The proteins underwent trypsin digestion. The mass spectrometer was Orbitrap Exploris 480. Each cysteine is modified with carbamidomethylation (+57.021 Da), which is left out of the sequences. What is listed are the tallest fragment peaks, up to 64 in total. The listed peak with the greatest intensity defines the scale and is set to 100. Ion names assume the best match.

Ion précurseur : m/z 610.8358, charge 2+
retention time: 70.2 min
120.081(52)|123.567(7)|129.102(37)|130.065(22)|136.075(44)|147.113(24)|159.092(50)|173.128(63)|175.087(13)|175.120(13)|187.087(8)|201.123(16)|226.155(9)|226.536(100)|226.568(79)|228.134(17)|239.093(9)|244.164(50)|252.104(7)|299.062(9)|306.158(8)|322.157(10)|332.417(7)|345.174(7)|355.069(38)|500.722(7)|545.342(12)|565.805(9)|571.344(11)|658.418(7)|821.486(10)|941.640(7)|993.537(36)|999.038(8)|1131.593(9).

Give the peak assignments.
175.120,y1 +R
545.342,y5
658.418,y6 +L
821.486,y7 +Y
993.537,y9 +GD
228.134,b2 +VQ
136.075,imm Y

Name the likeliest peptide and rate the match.
  VQGDYLGSLLR	99%